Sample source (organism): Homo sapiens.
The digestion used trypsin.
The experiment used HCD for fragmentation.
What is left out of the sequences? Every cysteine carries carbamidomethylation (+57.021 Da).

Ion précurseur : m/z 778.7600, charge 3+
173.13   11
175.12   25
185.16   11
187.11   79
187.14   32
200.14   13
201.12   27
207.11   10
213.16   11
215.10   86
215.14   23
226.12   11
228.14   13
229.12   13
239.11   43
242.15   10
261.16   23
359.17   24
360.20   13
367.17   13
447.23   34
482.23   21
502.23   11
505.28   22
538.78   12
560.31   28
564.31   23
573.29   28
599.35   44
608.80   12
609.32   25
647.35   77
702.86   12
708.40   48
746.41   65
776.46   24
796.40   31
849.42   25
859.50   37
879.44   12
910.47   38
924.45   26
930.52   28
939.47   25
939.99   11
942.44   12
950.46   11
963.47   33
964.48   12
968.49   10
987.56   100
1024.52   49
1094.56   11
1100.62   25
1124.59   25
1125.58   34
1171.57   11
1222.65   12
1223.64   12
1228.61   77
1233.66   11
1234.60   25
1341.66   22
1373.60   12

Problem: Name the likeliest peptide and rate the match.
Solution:
1) [+42.0106]-LHGSVGGAQNLSALGALVSLSNAR (confidence 0.99)

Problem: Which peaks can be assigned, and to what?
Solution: {"175.12": "y1", "242.15": "internal ALG", "360.20": "y3", "447.23": "y4", "482.23": "b10^2", "538.78": "b11^2", "560.31": "y5", "573.29": "b12-H2O^2", "608.80": "b13-H2O^2", "647.35": "y6", "702.86": "b15^2", "746.41": "y7", "849.42": "b9", "859.50": "y8", "930.52": "y9", "963.47": "b10", "987.56": "y10", "1234.60": "b13"}

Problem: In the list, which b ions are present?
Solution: b9, b10, b11, b13 and b15.

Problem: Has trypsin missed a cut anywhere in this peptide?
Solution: None were missed.

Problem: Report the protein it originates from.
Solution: Proline-, glutamic acid- and leucine-rich protein 1 (PELP1, Q8IZL8), residues 75 to 98.